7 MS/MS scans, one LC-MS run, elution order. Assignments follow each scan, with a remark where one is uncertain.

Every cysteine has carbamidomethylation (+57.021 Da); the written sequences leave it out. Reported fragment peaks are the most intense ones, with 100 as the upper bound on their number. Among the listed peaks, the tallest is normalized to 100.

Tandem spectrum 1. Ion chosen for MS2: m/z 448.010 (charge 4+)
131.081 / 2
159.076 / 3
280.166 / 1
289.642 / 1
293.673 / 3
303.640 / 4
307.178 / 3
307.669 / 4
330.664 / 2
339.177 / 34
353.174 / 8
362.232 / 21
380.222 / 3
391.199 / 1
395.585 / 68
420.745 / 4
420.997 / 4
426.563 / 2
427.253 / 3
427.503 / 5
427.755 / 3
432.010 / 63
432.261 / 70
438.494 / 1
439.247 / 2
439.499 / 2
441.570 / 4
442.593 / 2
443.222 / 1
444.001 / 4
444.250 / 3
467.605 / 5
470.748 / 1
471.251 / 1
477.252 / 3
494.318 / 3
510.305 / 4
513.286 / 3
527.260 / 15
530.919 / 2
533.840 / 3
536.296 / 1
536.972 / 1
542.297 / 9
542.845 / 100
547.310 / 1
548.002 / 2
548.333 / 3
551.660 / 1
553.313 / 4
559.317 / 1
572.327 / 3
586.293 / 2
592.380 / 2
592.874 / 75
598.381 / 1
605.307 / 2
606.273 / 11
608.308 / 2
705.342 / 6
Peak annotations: 303.640 (b5^2) | 353.174 (b6^2) | 362.232 (y10^3) | 432.010 (precursor-CH4SO^4) | 432.261 (precursor-CH4SO^4 M+1) | 467.605 (y13^3) | 494.318 (y9^2) | 510.305 (y14^3) | 533.840 (y10-H2O^2) | 542.845 (y10^2) | 548.002 (y15^3) | 548.333 (y15^3 M+1) | 553.313 (b15^3) | 592.380 (y11^2) | 606.273 (b5) | 705.342 (b6)
First choice: M(+15.99)IKGCVPGTKKRAITL
ID confidence: 0.90
Formula: C77H141N23O21S2 | Calculated mass: 1788.0114 Da | Order taken from the database: G4-C5, G8-T15

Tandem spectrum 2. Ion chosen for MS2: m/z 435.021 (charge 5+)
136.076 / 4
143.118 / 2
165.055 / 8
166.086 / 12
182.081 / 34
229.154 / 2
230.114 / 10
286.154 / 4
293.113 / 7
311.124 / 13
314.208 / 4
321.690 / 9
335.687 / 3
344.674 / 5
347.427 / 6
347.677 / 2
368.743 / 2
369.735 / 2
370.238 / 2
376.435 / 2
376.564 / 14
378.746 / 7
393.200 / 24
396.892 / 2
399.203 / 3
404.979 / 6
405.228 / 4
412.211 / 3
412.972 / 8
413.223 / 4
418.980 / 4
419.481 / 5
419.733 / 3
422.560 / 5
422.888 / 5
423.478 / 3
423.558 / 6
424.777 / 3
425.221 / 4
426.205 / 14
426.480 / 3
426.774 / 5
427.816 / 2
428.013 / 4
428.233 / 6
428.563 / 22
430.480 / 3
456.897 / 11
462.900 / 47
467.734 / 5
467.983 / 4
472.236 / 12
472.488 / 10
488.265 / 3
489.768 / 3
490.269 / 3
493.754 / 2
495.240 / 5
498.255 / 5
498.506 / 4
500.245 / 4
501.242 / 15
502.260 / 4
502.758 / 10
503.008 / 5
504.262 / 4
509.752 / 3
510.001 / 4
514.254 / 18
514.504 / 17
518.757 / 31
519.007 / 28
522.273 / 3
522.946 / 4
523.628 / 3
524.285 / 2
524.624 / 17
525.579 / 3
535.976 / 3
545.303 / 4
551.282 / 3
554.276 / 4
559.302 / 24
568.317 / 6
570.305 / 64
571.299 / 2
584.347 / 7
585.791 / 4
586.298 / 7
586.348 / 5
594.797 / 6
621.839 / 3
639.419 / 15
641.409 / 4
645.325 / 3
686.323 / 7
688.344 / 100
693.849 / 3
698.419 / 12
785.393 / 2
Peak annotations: 136.076 (Y immonium) | 182.081 (y1) | 286.154 (b2) | 335.687 (b5^2) | 393.200 (b6^2) | 462.900 (y12^3) | 501.242 (y13^3) | 502.260 (y8^2) | 554.276 (b4-NH3) | 571.299 (b4) | 585.791 (y10-H2O^2) | 594.797 (y10^2) | 645.325 (y11^2) | 693.849 (y12^2) | 785.393 (b6)
First choice: VWREVDPTGQAKNRNHTY
ID confidence: 0.90
Formula: C94H143N31O29 | Calculated mass: 2170.0668 Da | From protein: Mitochondrial NADH:ubiquinone oxidoreductase 16 kDa subunit (CHLRE_08g378050v5, Q6QAY0) | Order taken from the database: V1-W2, R3-E4, G9-Q10, A11-T17

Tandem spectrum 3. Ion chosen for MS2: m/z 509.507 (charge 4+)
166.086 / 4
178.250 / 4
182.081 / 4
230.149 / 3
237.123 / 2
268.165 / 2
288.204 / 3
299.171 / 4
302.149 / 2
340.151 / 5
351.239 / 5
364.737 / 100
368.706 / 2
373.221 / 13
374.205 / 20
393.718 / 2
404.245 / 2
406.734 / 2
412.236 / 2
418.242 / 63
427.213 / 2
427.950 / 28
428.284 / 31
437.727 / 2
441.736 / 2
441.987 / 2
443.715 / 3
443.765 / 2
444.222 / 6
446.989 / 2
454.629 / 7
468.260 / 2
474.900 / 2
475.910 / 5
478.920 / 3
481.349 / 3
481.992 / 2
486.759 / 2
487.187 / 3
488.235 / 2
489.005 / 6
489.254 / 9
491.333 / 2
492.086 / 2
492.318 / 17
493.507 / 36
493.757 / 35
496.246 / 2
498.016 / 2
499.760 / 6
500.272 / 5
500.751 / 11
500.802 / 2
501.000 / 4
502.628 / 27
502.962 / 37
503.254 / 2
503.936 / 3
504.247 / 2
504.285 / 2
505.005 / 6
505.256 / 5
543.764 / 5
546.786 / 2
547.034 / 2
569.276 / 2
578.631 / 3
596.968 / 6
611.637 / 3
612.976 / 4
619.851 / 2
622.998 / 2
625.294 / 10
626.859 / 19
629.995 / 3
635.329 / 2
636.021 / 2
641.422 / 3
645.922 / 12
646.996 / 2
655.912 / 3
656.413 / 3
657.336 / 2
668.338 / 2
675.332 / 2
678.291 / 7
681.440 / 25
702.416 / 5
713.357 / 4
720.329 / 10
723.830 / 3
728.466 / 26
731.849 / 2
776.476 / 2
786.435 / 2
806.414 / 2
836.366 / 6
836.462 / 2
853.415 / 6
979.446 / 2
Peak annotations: 182.081 (y1) | 393.718 (b8^2) | 437.727 (y7^2) | 488.235 (y13^3) | 493.507 (precursor-CH4SO^4) | 493.757 (precursor-CH4SO^4 M+1) | 505.005 (precursor-H2O^4) | 505.256 (precursor-NH3^4) | 543.764 (y9^2) | 596.968 (y16^3) | 625.294 (y10^2) | 629.995 (y17^3) | 731.849 (y13^2) | 786.435 (b8)
First choice: M(+15.99)VRIGGGVYPDHIKEANY
ID confidence: 0.90
Formula: C90H139N25O27S | Calculated mass: 2033.9993 Da | From protein: dolichyl-diphosphooligosaccharide--protein glycotransferase (CHLRE_07g330100v5, A0A2K3DJV9) | Order taken from the database: R3-G5, G6-V8, P10-D11, H12-N17

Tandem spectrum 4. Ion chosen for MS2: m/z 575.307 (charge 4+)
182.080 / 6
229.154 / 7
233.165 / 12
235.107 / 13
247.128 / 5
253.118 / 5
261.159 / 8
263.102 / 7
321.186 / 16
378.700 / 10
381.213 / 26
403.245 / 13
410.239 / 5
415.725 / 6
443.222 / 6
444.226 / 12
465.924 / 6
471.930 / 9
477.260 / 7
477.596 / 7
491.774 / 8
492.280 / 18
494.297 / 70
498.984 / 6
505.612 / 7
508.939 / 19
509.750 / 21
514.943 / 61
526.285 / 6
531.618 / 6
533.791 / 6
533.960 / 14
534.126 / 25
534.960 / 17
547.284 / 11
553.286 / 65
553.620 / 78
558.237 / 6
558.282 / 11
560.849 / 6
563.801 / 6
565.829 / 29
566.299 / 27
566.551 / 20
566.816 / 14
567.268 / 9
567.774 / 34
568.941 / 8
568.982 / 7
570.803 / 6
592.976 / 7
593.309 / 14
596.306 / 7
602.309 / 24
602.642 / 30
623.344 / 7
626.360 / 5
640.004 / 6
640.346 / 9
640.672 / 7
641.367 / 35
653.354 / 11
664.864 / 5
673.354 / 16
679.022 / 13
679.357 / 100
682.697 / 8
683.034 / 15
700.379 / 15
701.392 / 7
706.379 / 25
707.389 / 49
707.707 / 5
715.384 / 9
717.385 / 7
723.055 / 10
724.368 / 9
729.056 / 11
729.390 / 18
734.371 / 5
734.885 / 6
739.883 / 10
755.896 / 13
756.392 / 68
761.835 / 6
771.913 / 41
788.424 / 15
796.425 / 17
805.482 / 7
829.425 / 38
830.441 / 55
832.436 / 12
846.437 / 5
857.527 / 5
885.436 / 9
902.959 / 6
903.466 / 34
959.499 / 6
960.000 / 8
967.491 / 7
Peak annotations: 182.080 (y1) | 235.107 (y2-H2O) | 253.118 (y2) | 321.186 (y5^2) | 378.700 (y6^2) | 381.213 (y3) | 443.222 (y7^2) | 471.930 (b13^3) | 494.297 (y4) | 514.943 (b14^3) | 553.286 (b15^3) | 553.620 (b15^3 M+1) | 570.803 (precursor-H2O^4) | 602.309 (b16^3) | 602.642 (b16^3 M+1) | 623.344 (b11^2) | 640.004 (b17^3) | 641.367 (y5) | 682.697 (b18^3) | 683.034 (b18^3 M+1) | 706.379 (b19^3) | 707.389 (b13^2) | 729.056 (y19^3) | 729.390 (y19^3 M+1) | 756.392 (y6) | 771.913 (b14^2) | 829.425 (b15^2) | 885.436 (y7) | 902.959 (b16^2) | 959.499 (b17^2) | 960.000 (b17^2 M+1)
First choice: (+42.01)-ASYKPKSVKDVPAEDFIKAY
ID confidence: 0.80
Not ruled out: ASYKPKSVK(+42.01)DVPAEDFIKAY (confidence 0.05); ASYKPK(+42.01)SVKDVPAEDFIKAY (confidence 0.05)
From protein: Small ribosomal subunit protein eS19 (CHLRE_02g106600v5, A8I403)

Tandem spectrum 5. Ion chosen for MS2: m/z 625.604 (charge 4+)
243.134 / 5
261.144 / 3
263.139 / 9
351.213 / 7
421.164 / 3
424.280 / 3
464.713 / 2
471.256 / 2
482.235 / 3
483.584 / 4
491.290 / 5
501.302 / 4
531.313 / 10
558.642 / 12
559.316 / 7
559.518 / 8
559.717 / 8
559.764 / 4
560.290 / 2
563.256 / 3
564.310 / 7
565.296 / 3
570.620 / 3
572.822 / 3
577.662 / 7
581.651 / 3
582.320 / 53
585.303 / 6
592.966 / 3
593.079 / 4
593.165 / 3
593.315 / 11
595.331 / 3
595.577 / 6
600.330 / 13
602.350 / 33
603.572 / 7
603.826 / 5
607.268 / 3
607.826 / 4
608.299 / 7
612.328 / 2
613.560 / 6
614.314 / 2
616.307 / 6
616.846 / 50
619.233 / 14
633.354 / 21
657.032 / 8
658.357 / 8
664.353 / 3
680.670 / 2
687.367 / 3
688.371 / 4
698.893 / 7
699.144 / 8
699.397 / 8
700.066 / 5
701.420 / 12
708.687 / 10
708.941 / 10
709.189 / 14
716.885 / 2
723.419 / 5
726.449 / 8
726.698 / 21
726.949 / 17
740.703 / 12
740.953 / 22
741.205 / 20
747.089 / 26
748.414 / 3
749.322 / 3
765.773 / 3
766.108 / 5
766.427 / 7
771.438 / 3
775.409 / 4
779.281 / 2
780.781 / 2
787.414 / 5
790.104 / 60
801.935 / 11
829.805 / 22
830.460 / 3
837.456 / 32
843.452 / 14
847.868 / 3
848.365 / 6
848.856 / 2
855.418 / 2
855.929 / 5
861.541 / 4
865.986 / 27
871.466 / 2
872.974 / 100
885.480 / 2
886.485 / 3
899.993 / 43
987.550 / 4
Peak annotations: 243.134 (y2-H2O) | 261.144 (y2) | 351.213 (y7^2) | 531.313 (y5) | 600.330 (b20^3) | 602.350 (y6) | 633.354 (b21^3) | 657.032 (b22^3) | 701.420 (y7) | 747.089 (b25^3) | 765.773 (y25^3) | 766.108 (y25^3 M+1) | 790.104 (b26^3) | 843.452 (b19^2) | 899.993 (b20^2)
First choice: GFGAAGVQDGKLVKAASAGLVAKAAEL
ID confidence: 0.90
Formula: C111H187N31O34 | Calculated mass: 2498.3857 Da | From protein: Uncharacterized protein (CHLRE_09g415550v5, A8J4Z4) | Order taken from the database: G1-F2, G3-G19, K23-A25

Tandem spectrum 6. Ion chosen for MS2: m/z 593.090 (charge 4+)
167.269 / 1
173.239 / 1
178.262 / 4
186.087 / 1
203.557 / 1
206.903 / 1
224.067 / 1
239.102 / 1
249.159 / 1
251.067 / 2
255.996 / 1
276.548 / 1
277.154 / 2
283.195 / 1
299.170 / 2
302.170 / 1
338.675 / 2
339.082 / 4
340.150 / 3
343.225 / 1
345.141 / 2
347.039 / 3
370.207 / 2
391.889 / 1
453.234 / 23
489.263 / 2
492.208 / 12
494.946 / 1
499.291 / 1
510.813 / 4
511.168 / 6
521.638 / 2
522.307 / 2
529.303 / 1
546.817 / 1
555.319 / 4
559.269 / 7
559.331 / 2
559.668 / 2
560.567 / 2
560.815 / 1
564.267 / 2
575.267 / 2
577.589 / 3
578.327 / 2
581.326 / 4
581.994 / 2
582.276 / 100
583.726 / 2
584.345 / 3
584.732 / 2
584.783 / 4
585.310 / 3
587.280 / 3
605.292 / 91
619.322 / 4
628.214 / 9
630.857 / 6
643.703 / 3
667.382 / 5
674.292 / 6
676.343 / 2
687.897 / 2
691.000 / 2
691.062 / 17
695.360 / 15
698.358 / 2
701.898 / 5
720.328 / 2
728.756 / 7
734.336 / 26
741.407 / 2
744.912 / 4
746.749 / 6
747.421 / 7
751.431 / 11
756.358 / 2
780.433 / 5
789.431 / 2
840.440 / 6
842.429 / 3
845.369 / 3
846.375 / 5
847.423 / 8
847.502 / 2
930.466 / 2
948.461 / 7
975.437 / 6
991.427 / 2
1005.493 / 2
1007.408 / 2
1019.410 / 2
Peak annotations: 186.087 (b2) | 299.170 (b3) | 302.170 (y3-CH4SO) | 338.675 (y6^2) | 370.207 (b4) | 546.817 (y21^4) | 555.319 (b12^2) | 584.345 (b18^3) | 619.322 (y5) | 630.857 (y11^2) | 643.703 (y18^3) | 667.382 (y19^3) | 676.343 (y6) | 691.062 (y20^3) | 728.756 (y21^3) | 744.912 (y13^2) | 746.749 (b22^3) | 780.433 (y14^2) | 789.431 (y7) | 847.502 (b17^2)
First choice: ANIAAAKAVADIIRTTLGPRSM(+15.99)L
ID confidence: 0.90
Formula: C102H181N31O31S | Calculated mass: 2368.3260 Da | From protein: T-complex protein 1 subunit gamma (CHLRE_10g443250v5, A8II42) | Order taken from the database: A1-N2, A6-V9, D11-I12, I13-T16, P19-M22

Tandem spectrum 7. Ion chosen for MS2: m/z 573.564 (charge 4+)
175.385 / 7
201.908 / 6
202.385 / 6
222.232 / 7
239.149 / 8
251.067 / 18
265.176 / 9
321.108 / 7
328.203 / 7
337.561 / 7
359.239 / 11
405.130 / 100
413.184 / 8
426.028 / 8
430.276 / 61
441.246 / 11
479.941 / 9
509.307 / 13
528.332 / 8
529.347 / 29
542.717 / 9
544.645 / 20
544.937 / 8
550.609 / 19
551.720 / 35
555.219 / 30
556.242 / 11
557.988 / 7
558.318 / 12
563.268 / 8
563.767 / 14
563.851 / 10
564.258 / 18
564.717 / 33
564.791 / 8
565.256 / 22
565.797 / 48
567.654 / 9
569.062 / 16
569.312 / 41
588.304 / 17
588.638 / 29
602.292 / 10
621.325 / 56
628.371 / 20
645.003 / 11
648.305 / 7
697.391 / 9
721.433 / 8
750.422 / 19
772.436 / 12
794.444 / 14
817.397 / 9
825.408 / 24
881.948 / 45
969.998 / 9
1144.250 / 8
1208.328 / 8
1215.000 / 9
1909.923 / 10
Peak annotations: 265.176 (y5^2) | 359.239 (y3) | 430.276 (y4) | 528.332 (y10^2) | 529.347 (y5) | 550.609 (b16^3) | 563.851 (y11^2) | 569.062 (precursor-H2O^4) | 569.312 (precursor-NH3^4) | 588.304 (b17^3) | 588.638 (b17^3 M+1) | 602.292 (b6) | 621.325 (b18^3) | 628.371 (y12^2) | 645.003 (b19^3) | 825.408 (b16^2) | 881.948 (b17^2)
First choice: SARTADYGTLEAAVDKLVAARL
ID confidence: 0.90
Formula: C99H167N29O33 | Calculated mass: 2290.2281 Da | From protein: ADP-ribosylglycohydrolase (CHLRE_11g477950v5, A0A2K3D8I0) | Order taken from the database: S1-D6, Y7-L10, A13-K16, A20-L22

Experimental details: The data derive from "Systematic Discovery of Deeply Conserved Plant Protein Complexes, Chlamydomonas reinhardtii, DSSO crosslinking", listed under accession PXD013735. Biological source: Chlamydomonas reinhardtii. Co-fractionation and crosslinking mass spectrometry to discover conserved protein complexes in Chlamydomonas reinhardtii. A native cell extract was separated by size exclusion chromatography. Each fraction was crosslinked with DSSO and digested with trypsin or chymotrypsin, and each digest was run twice. Recorded for this sample: run type: fraction series; strain: UTEX 90; material: whole-cell native extract; treatment: DSSO crosslinking (0.5 mM, 1 hour); extract: size exclusion chromatography fraction of native extract; fraction: SEC fraction 6. The peptides come from proteins digested with chymotrypsin. Instrument: Orbitrap Fusion Lumos; fragmentation: CID.